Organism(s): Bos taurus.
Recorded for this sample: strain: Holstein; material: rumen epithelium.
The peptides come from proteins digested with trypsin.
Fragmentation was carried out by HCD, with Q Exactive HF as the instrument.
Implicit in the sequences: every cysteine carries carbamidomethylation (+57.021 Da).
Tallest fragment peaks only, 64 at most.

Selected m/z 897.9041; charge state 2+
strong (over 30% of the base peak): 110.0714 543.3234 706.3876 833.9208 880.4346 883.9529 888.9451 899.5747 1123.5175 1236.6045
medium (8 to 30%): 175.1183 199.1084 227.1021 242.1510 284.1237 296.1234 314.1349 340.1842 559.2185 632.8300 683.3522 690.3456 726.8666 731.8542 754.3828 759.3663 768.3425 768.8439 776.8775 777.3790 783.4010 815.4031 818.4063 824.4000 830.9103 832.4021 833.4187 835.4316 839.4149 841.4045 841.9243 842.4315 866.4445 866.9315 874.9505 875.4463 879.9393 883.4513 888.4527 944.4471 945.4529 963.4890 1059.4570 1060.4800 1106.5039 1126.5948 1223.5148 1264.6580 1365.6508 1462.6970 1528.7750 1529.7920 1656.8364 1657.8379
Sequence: MSGGPEICQEYPGTLR
P(correct): 0.90
Also possible: none
Modifications: only the fixed ones
Elemental formula: C75H119N21O26S2
Calculated monoisotopic mass: 1793.8077 Da
Intensity explained: 30%
Protein: Desmoglein-1 (DSG1, Q03763)
Position in protein: 666-681
Neutral mass: 1793.794 Da
Fragment ions: 175.1183 -> y1, 284.1237 -> int GPE, 340.1842 -> int PEI, 543.3234 -> y5, 559.2185 -> b6, 706.3876 -> y6, 731.8542 -> y12(2+), 818.4063 -> y7-17, 835.4316 -> y7, 963.4890 -> y8, 1106.5039 -> y9-17, 1123.5175 -> y9, 1236.6045 -> y10, 1365.6508 -> y11, 1462.6970 -> y12